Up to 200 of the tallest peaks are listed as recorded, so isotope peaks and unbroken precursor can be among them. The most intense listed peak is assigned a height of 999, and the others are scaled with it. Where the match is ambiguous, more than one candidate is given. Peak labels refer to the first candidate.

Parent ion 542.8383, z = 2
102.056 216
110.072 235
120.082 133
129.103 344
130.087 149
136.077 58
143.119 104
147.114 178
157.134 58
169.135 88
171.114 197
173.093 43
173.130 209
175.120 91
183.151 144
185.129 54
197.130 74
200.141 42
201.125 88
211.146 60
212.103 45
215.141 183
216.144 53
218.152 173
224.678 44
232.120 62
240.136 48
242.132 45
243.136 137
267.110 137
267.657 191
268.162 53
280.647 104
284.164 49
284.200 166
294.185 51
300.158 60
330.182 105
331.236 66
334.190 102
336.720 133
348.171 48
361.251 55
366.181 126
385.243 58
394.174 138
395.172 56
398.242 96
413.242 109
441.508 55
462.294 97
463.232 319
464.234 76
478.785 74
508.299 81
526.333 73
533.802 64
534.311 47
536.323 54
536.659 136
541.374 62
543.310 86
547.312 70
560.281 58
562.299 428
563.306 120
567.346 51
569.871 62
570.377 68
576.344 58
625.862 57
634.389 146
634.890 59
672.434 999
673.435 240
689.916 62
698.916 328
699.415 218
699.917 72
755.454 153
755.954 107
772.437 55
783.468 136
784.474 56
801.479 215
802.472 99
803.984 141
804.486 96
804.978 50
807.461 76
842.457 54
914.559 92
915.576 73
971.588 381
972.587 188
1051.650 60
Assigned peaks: imm E at 102.06, y1-H2O at 129.10, y1-NH3 at 130.09, a2 at 143.12, y1 at 147.11, b2 at 171.11, b3 at 284.20, int. GLE at 300.16, y6²⁺ at 336.72, y3 at 361.25, b4 at 413.24, y4 at 462.29, y6 at 672.43, y6 iso1 at 673.44, y7-H2O at 783.47, y7-H2O iso1 at 784.47, y7 at 801.48, b8-H2O at 807.46, y8 at 914.56, y9 at 971.59, y9 iso1 at 972.59
Assignment: LGLEPLTTLK (confident, 99%)
Modified residues: none; Calculated monoisotopic mass: 1083.6540 Da; Error: +7.4 ppm; Matched intensity: 36%; Bonds covered: 7 of 9; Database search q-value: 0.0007; Protein match: GTP diphosphokinase (DEACI_2374, A0A8S0XXG4); Residues: 497-506

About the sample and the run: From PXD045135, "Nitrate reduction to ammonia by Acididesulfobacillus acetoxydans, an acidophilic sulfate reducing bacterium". The sample material stems from Acididesulfobacillus acetoxydans. Sample details: strain: DSM 29876; material: cells; medium: anoxic basal medium with glycerol and yeast extract; time: mid-exponential phase; treatment: nitrate as electron acceptor (20 mM nitrate). The protease used was trypsin. The instrument was Orbitrap Exploris 480, and the fragmentation method was HCD.